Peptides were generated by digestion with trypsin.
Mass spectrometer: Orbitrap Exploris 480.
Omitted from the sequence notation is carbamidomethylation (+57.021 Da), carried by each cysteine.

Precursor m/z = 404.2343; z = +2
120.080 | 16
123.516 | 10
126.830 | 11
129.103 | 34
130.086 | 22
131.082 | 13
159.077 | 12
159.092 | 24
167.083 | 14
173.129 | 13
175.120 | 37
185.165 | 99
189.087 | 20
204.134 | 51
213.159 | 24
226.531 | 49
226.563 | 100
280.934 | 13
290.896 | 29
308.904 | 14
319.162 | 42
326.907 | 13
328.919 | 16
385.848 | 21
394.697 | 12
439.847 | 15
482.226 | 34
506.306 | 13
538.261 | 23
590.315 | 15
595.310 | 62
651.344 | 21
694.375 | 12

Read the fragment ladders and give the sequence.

Precursor m/z 404.2343 at 2+ works out to 806.454 Da neutral mass.

y ladder (C-terminus first), start = water + proton (19.018):
y2 204.134: +185.116 = tentatively G + K, order unknown
y3 319.162: +115.028 = D
y4 482.226: +163.064 = Y
y5 595.310: +113.084 = L/I
y6 694.375: +99.065 = V
How far from the last y ion to MH+? 113.09 = L/I

Putting the steps together: LVLYD(185.116 Da). This is not a full sequence. L stands for leucine or isoleucine, which have the same mass.

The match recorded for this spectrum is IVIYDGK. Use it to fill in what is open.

- GK: calculated 185.116, observed 185.116
The peptide's calculated mass is 806.454 Da.

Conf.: 99%
Assigned peaks:
m/z 204.134: y2
m/z 319.162: y3
m/z 482.226: y4
m/z 595.310: y5
m/z 694.375: y6
m/z 213.159: b2
m/z 129.103: y1-H2O
m/z 130.086: y1-NH3
m/z 185.165: a2